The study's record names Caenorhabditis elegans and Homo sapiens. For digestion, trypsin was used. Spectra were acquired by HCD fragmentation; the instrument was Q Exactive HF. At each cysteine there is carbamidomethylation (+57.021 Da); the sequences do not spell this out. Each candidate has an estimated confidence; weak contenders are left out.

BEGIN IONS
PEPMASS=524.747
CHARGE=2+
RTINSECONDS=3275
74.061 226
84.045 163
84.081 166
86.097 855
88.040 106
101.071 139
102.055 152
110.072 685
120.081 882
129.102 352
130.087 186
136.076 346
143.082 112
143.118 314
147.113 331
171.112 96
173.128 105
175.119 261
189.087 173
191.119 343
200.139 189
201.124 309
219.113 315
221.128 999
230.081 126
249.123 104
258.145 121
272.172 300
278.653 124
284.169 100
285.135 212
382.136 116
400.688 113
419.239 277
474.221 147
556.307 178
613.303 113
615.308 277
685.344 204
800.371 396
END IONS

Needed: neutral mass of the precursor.
The neutral mass is 1047.479 Da, from (m/z − 1.00728) × 2.

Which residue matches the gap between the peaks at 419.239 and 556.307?
Difference 137.068, in line with histidine (H) (residue mass 137.059).

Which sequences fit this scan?
TFDEHFPR 99%

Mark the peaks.
- 175.119: y1+ +R
- 272.172: y2+ +P
- 419.239: y3+ +F
- 556.307: y4+ +H
- 278.653: y4++
- 685.344: y5+ +E
- 800.371: y6+ +D
- 400.688: y6++
- 474.221: y7++ +F
- 249.123: b2+ +TF
- 74.061: a1+
- 221.128: a2+
- 285.135: int. HF
- 382.136: int. DEH
- 84.045: Imm-E-H2O
- 88.040: Imm-D
- 102.055: Imm-E
- 110.072: Imm-H
- 120.081: Imm-F

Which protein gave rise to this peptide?
Serine/threonine-protein phosphatase Pgam5, mitochondrial (pgam-5, Q09422, Caenorhabditis elegans), residues 46 to 53.

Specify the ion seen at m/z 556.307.
The peak at m/z 556.307 is assigned to y4+, which represents the last 4 residues (HFPR), charge 1+.

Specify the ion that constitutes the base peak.
That peak, m/z 221.128, is a2+: the first 2 residues (TF), charge 1+, minus CO.

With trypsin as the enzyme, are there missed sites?
There are none.